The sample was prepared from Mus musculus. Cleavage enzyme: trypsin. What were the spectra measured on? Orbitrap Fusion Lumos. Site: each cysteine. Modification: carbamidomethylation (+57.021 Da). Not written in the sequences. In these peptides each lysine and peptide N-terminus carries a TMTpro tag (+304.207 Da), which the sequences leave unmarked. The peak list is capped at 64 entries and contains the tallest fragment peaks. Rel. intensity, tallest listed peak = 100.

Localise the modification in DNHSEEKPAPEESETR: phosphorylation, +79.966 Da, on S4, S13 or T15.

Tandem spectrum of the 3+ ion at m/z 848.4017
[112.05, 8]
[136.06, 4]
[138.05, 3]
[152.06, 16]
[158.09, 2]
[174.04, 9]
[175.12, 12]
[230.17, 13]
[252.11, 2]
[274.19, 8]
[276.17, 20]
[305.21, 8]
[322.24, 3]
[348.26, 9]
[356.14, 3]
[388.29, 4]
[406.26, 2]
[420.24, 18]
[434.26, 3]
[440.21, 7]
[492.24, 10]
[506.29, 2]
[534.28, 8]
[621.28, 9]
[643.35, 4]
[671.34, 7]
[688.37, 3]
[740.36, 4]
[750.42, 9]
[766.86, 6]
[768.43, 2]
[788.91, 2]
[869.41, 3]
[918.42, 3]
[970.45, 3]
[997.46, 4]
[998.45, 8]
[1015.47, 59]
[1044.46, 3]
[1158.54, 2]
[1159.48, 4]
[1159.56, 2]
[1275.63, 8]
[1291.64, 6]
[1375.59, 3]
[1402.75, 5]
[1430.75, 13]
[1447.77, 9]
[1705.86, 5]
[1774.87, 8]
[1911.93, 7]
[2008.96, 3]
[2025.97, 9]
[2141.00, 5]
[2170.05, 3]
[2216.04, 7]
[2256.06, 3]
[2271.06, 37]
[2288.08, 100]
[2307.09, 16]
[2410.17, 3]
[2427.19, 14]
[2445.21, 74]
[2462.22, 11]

The evidence from y4 at 492.24, y5 at 621.28 and y9 at 1015.47 fits S4 and not S13. Ion evidence (y2 at 276.17, y4 at 492.24 and y9 at 1015.47) fits S4, not T15. The residue carrying it is S4: DNHS[+79.9663]EEKPAPEESETR.

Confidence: 99%
Assignments:
* 158.09 = y1-NH3
* 175.12 = y1
* 252.11 = int(NH)
* 276.17 = y2
* 305.21 = whole tag
* 356.14 = int(PEE)
* 420.24 = b1
* 492.24 = y4
* 506.29 = a2
* 534.28 = b2
* 621.28 = y5
* 643.35 = a3
* 671.34 = b3
* 740.36 = b4-H3PO4
* 788.91 = y11^2
* 869.41 = b5-H3PO4
* 918.42 = y8
* 997.46 = y9-H2O
* 998.45 = b6-H3PO4
* 1015.47 = y9
* 1430.75 = b7-H3PO4
* 1447.77 = y10
* 1705.86 = y12
* 1774.87 = y13-H3PO4
* 1911.93 = y14-H3PO4
* 2025.97 = y15-H3PO4
* 2170.05 = b14-H3PO4